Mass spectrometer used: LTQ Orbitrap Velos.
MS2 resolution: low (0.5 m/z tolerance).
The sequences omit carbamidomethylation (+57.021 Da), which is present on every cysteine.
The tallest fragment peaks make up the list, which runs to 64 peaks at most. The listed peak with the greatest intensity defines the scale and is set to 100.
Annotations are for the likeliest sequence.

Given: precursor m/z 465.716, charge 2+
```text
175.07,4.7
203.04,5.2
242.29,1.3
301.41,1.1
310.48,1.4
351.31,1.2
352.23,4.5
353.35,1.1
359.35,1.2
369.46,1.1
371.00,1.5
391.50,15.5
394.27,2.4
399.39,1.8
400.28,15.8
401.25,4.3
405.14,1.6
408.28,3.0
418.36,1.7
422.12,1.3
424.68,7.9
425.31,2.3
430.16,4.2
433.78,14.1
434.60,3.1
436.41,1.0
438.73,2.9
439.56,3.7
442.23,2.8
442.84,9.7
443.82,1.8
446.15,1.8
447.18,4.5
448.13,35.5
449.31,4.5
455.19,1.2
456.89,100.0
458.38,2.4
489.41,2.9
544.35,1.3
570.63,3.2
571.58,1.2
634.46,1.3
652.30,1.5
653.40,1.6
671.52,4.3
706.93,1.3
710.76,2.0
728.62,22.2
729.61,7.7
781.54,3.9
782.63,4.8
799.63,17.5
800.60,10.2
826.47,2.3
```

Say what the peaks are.
391.50 b_7-H2O^2+, 400.28 b_7^2+, 442.23 y_3, 456.89 p-H2O^2+, 489.41 b_5, 570.63 y_4, 571.58 y_4 isotope, 671.52 y_5, 728.62 y_6, 729.61 y_6 isotope, 781.54 b_7-H2O, 782.63 b_7-NH3, 799.63 b_7, 800.60 b_7 isotope

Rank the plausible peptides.
DSGTKYM(ox)I, probability 99%

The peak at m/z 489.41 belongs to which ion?
It is b_5 at m/z 489.41: the first 5 residues (DSGTK), charge 1+.

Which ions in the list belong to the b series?
b5 and b7.